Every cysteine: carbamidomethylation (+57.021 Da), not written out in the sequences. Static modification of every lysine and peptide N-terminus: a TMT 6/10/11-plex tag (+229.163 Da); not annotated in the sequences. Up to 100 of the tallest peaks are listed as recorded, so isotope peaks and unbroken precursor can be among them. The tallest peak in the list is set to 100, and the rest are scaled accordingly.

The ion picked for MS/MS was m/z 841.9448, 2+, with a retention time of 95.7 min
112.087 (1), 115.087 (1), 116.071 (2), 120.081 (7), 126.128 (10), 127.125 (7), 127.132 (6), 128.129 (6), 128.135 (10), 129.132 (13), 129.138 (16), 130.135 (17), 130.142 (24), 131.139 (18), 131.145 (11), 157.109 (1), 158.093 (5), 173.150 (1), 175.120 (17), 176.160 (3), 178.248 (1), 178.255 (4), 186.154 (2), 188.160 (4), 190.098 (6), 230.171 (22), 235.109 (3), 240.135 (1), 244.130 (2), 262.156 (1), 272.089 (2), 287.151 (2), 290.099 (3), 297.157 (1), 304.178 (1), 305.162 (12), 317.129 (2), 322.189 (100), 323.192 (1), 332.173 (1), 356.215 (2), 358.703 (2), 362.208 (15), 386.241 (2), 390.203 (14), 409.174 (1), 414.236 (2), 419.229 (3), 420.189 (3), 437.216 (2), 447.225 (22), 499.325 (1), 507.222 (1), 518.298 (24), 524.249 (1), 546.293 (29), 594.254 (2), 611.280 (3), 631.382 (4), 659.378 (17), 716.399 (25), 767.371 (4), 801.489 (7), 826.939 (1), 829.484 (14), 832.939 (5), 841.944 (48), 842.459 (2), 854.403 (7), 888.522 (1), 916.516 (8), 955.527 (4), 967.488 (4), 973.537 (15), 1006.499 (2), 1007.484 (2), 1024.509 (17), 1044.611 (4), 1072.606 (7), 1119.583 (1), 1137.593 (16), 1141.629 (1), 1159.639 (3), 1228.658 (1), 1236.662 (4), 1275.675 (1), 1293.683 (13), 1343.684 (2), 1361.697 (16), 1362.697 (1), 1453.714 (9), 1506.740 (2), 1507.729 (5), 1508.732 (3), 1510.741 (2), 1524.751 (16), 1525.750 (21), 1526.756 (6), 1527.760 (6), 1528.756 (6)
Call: CGVLGLSGVSSDFR (99%)
Elemental formula: C69[13C]4H120N19[15N]O23S
Theoretical neutral mass: 1681.8660 Da
Precursor mass error: +5.3 ppm
Matched intensity: 85%
Bonds covered: 13 of 13
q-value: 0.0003
Taxon: Desulfitobacterium hafniense
Measured neutral mass: 1681.875 Da
What each peak is:
- 322.189: y2
- 841.944: parent^2
- 546.293: b3
- 716.399: b5
- 518.298: a3
- 130.142: reporter
- 447.225: b2
- 230.171: intact tag
- 131.139: reporter
- 659.378: b4
- 1024.509: y10
- 175.120: y1
- 130.135: reporter
- 1361.697: b12
- 1137.593: y11
- 129.138: reporter
- 973.537: b8
- 362.208: a1
- 390.203: b1
- 829.484: b6
- 1293.683: y13
- 129.132: reporter
- 305.162: y2-NH3
- 131.145: reporter
- 126.128: reporter
- 128.135: reporter
- 916.516: b7
- 127.125: reporter
- 120.081: imm(F)
- 801.489: a6
- 854.403: y8
- 1072.606: b9
- 128.129: reporter
- 127.132: reporter
- 158.093: y1-NH3
- 832.939: parent-H2O^2
- 1044.611: a9
- 967.488: y9
- 955.527: b8-H2O
- 1236.662: y12
- 767.371: y7
- 631.382: a4
- 290.099: int SSD
- 420.189: y3-NH3
- 1159.639: b10
- 611.280: y5
- 419.229: a2
- 1006.499: y10-H2O
- 244.130: int SGV
- 272.089: int SSD-H2O
- 437.216: y3
- 1007.484: y10-NH3
- 594.254: y5-NH3
- 1343.684: b12-H2O
- 323.192: y2 isotope
- 524.249: y4
- 157.109: y1-H2O
- 1362.697: b12 isotope
- 1228.658: b11-H2O
- 1275.675: y13-H2O
- 888.522: a7
- 112.087: imm(R-NH3)
- 1119.583: y11-H2O
- 507.222: y4-NH3
- 304.178: y2-H2O
- 1141.629: b10-H2O

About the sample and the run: Species: Desulfitobacterium hafniense DCB-2. The sample: strain: DCB-2; material: cells; extract: OFF-Gel peptide fraction; fraction: 03. The protease here was trypsin. The mass spectrometer used was Orbitrap Fusion Lumos, with HCD as the fragmentation method.